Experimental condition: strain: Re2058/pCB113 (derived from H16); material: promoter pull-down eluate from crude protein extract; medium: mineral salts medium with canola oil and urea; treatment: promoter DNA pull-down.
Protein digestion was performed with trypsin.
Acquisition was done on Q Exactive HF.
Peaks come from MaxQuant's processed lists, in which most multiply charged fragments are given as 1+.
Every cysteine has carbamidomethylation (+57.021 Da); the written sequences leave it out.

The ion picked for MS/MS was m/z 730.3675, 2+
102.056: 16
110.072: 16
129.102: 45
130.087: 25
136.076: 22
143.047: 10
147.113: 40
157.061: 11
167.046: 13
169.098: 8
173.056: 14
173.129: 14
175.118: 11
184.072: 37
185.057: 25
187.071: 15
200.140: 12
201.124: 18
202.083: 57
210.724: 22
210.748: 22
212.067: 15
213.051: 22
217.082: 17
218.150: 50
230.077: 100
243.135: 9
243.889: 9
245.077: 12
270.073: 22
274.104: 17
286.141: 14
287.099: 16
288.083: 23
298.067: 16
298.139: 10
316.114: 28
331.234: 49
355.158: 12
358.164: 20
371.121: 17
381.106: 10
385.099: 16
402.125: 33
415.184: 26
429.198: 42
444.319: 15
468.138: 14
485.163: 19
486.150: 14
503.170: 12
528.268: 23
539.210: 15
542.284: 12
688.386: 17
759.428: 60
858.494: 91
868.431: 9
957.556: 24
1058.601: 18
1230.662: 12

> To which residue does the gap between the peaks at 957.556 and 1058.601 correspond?
Observed difference: 101.045. Matching residue: threonine (T). Residue mass: 101.048.

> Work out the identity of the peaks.
y1 +K = 147.11, y2 +A = 218.15, y3 +I = 331.23, y4 +I = 444.32, y6 +DE = 688.39, y7 +A = 759.43, y8 +V = 858.49, y9 +V = 957.56, y10 +T = 1058.60, y12 +GD = 1230.66, b2 +ND = 230.08, b3 +G = 287.10, b4 +D = 402.13, b5 +T = 503.17, y1-H2O = 129.10, y1-NH3 = 130.09, y2-H2O = 200.14, y2-NH3 = 201.12, b2-H2O = 212.07, b2-NH3 = 213.05, b3-NH3 = 270.07, b4-NH3 = 385.10, b5-H2O = 485.16, b5-NH3 = 486.15, a2 = 202.08, int DG = 173.06, int AD = 187.07, int DT = 217.08, int EI = 243.14, int DE = 245.08, int GDT = 274.10, int VAD = 286.14, int DGD = 288.08, int ADE = 316.11, int DEI = 358.16, int VADE = 415.18, int ADEI = 429.20, imm E = 102.06

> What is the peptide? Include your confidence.
NDGDTVVADEIIAK [confident, 99%]

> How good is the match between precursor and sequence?
The expected m/z is 730.3674, making the error +0.2 ppm.

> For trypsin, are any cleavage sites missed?
No, none.

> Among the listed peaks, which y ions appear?
y1, y2, y3, y4, y6, y7, y8, y9, y10 and y12.

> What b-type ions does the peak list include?
b2, b3, b4 and b5.